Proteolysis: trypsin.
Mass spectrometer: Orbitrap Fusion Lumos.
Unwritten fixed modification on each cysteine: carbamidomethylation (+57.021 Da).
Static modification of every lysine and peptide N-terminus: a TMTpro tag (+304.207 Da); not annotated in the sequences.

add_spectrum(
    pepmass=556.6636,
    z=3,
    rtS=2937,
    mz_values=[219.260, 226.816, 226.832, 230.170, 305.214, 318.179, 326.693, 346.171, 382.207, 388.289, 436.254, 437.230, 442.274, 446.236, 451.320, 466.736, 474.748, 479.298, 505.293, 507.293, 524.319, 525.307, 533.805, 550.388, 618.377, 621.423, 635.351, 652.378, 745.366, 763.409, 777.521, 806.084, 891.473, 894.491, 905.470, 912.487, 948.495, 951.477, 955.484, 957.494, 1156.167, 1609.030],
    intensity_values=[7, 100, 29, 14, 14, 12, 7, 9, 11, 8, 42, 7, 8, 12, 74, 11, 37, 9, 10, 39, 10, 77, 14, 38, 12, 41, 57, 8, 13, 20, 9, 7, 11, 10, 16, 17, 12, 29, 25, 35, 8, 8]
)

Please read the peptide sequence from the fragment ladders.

In neutral form, the 3+ precursor at m/z 556.6636 has a mass of 1666.969 Da.

y series, read from the C-terminus, starting from water plus a proton (19.018):
y1 451.320: +432.302 = K(+304.21)
y2 550.388: +99.068 = V
y3 621.423: +71.035 = A
y? 777.521: +156.098 = perhaps R, or G + V (order unknown)
MH+ minus the last y ion: 890.46 = a gap, not read here

b ions, from the N-terminus, starting at a proton (1.007):
b1 436.254: +435.247 = M with the terminal +304.21
b2 507.293: +71.039 = A
b3 635.351: +128.058 = Q
b4 763.409: +128.058 = Q
b5 891.473: +128.064 = Q
b6 948.495: +57.022 = G

From b 948.495, y 621.423 and the neutral mass: 99.07 = V

So the match is MAQQQGVAVK, and its mass works out to 1666.969 Da.

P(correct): 99%
Peak annotations: 305.214 = cleaved tag | 436.254 = b1+ | 451.320 = y1+ | 479.298 = a2+ | 507.293 = b2+ | 550.388 = y2+ | 621.423 = y3+ | 635.351 = b3+ | 763.409 = b4+ | 777.521 = y5+ | 891.473 = b5+ | 948.495 = b6+